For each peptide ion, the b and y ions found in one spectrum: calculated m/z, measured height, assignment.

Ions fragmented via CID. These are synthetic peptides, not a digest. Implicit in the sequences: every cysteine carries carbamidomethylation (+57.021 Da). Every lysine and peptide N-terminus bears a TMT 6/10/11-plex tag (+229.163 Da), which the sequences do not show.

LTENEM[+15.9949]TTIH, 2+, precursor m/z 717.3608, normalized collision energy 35
mz[269.161]=11 <y2>
mz[573.345]=22 <b3>
mz[618.292]=22 <y5>
mz[687.387]=56 <b4>
mz[816.430]=33 <b5>
mz[963.465]=22 <b6>
mz[1064.513]=11 <b7>
mz[1165.561]=33 <b8>
mz[1278.645]=100 <b9>

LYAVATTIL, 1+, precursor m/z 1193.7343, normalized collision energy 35
mz[447.281]=5 <y4>
mz[506.318]=29 <b2>
mz[577.355]=53 <b3>
mz[676.423]=84 <b4>
mz[747.460]=100 <b5>
mz[848.508]=95 <b6>
mz[949.556]=76 <b7>
mz[1062.640]=97 <b8>

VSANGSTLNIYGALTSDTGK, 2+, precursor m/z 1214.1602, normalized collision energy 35
mz[376.276]=85 <y1>
mz[416.271]=8 <b2>
mz[433.297]=12 <y2>
mz[487.308]=12 <b3>
mz[534.345]=85 <y3>
mz[601.351]=20 <b4>
mz[649.372]=15 <y4>
mz[658.372]=10 <b5>
mz[736.404]=30 <y5>
mz[745.404]=15 <b6>
mz[837.452]=50 <y6>
mz[846.452]=23 <b7>
mz[885.478]=5 <y15^2>
mz[913.989]=5 <y16^2>
mz[950.536]=50 <y7>
mz[959.536]=32 <b8>
mz[1021.573]=23 <y8>
mz[1050.045]=3 <y19^2>
mz[1073.579]=68 <b9>
mz[1078.594]=100 <y9>
mz[1186.663]=75 <b10>
mz[1241.657]=88 <y10>
mz[1349.726]=43 <b11>
mz[1354.742]=32 <y11>
mz[1406.748]=18 <b12>
mz[1468.785]=40 <y12>
mz[1477.785]=32 <b13>
mz[1581.869]=15 <y13>
mz[1590.869]=25 <b14>
mz[1682.916]=12 <y14>
mz[1691.917]=8 <b15>
mz[1769.948]=8 <y15>
mz[1778.949]=3 <b16>
mz[1826.970]=8 <y16>
mz[1893.976]=30 <b17>
mz[1941.013]=8 <y17>
mz[1995.023]=5 <b18>

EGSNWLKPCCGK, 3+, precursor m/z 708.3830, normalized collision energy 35
mz[359.213]=4 <b1>
mz[376.276]=3 <y1>
mz[416.234]=5 <b2>
mz[425.709]=3 <y5^2>
mz[433.297]=5 <y2>
mz[503.266]=3 <b3>
mz[593.328]=4 <y3>
mz[604.338]=14 <y6^2>
mz[617.309]=4 <b4>
mz[637.369]=100 <b7^2>
mz[660.880]=6 <y7^2>
mz[685.895]=11 <b8^2>
mz[753.359]=4 <y4>
mz[753.920]=5 <y8^2>
mz[803.389]=8 <b5>
mz[810.941]=2 <y9^2>
mz[845.926]=3 <b10^2>
mz[850.411]=55 <y5>
mz[854.457]=3 <y10^2>
mz[874.437]=3 <b11^2>
mz[882.968]=13 <y11^2>
mz[916.473]=7 <b6>
mz[1207.669]=2 <y6>
mz[1273.730]=5 <b7>

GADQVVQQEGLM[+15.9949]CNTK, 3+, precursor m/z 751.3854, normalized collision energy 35
mz[239.165]=2 <y2^2>
mz[287.192]=2 <b1>
mz[358.229]=6 <b2>
mz[376.276]=67 <y1>
mz[449.720]=29 <y5^2>
mz[473.256]=12 <b3>
mz[477.323]=35 <y2>
mz[506.262]=12 <y6^2>
mz[534.773]=17 <y7^2>
mz[591.366]=44 <y3>
mz[599.294]=27 <y8^2>
mz[601.314]=19 <b4>
mz[663.323]=44 <y9^2>
mz[700.383]=73 <b5>
mz[727.352]=35 <y10^2>
mz[776.887]=25 <y11^2>
mz[799.451]=100 <b6>
mz[826.421]=6 <y12^2>
mz[890.450]=4 <y13^2>
mz[898.432]=50 <y5>
mz[927.510]=62 <b7>
mz[947.964]=8 <y14^2>
mz[983.482]=4 <y15^2>
mz[1011.516]=10 <y6>
mz[1055.568]=31 <b8>
mz[1068.538]=38 <y7>
mz[1184.611]=35 <b9>
mz[1197.581]=10 <y8>
mz[1241.632]=10 <b10>
mz[1325.639]=6 <y9>
mz[1354.716]=17 <b11>
mz[1501.752]=4 <b12>